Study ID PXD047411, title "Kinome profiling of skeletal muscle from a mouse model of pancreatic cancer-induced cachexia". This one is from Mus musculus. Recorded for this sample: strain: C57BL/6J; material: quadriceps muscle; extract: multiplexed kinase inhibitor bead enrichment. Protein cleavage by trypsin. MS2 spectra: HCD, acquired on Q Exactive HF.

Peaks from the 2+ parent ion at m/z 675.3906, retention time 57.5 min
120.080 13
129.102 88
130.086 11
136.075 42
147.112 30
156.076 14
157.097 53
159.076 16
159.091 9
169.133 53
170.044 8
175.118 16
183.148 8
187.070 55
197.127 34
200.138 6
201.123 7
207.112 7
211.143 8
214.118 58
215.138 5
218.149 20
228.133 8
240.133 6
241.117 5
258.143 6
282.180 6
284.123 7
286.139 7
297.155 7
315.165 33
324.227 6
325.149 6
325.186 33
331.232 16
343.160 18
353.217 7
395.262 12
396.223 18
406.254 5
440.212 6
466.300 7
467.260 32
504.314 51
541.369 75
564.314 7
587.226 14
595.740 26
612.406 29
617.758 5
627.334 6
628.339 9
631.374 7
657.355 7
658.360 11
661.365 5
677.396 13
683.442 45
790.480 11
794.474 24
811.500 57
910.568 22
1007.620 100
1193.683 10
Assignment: GVGEPVQAAPIIAK - secure, 99%
Mods: none; Molecular formula: C61H104N16O18; Calculated monoisotopic mass: 1348.7715 Da; Intensity explained: 81%; Bonds covered: 11 of 13; Protein match: Titin (Ttn, A2ASS6); Taxon: Mus musculus; Peptide ends: one end was not made by the enzyme
Labelled peaks:
120.080 13 ?
129.102 88 a2
130.086 11 y1-NH3
136.075 42 ?
147.112 30 y1
156.076 14 ?
157.097 53 b2
159.076 16 int. GE-CO
159.091 9 ?
169.133 53 int. PV-CO
170.044 8 ?
175.118 16 ?
183.148 8 int. PI-CO
187.070 55 int. GE
197.127 34 int. PV
200.138 6 y2-H2O
201.123 7 y2-NH3
207.112 7 ?
211.143 8 int. PI
214.118 58 b3
215.138 5 ?
218.149 20 y2
228.133 8 int. VQ
240.133 6 int. AAP
241.117 5 ?
258.143 6 ?
282.180 6 int. API
284.123 7 int. GEP
286.139 7 int. VGE
297.155 7 ?
315.165 33 a4
324.227 6 int. PII
325.149 6 b4-H2O
325.186 33 int. PVQ
331.232 16 y3
343.160 18 b4
353.217 7 int. AAPI
395.262 12 int. APII
396.223 18 int. PVQA
406.254 5 y8^2
440.212 6 b5
466.300 7 ?
467.260 32 int. PVQAA
504.314 51 y10^2
541.369 75 y5
564.314 7 int. PVQAAP
587.226 14 ?
595.740 26 ?
612.406 29 y6
617.758 5 ?
627.334 6 ?
628.339 9 ?
631.374 7 ?
657.355 7 ?
658.360 11 ?
661.365 5 ?
677.396 13 ?
683.442 45 y7
790.480 11 ?
794.474 24 y8-NH3
811.500 57 y8
910.568 22 y9
1007.620 100 y10
1193.683 10 y12